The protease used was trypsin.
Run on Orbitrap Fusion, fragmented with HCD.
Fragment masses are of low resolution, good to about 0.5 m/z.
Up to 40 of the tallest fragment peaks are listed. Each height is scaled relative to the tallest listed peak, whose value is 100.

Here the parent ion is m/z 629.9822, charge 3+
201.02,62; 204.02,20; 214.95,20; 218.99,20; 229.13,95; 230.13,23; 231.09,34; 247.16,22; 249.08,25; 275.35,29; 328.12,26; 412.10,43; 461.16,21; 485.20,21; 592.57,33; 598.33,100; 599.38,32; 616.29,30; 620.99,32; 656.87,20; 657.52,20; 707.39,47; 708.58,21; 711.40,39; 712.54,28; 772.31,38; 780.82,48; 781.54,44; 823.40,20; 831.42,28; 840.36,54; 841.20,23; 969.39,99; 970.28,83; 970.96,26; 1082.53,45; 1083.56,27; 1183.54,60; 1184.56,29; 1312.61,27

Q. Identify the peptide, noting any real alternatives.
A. LDVFTETIEELGEHAGK
Match probability: 0.99

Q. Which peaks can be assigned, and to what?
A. 598.33 [y6], 969.39 [y9], 229.13 [b2], 201.02 [a2], 1183.54 [y11], 840.36 [y8], 780.82 [y14++], 707.39 [y13++], 1082.53 [y10], 412.10 [y4], 711.40 [y7], 592.57 [y11++ or y16+++], 599.38 [y6 isotope], 1184.56 [y11 isotope], 1312.61 [y12], 1083.56 [y10 isotope], 328.12 [b3], 841.20 [y8 isotope], 485.20 [y9++], 656.87 [y12++], 823.40 [y8-NH3], 204.02 [y2]

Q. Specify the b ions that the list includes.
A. b2 and b3.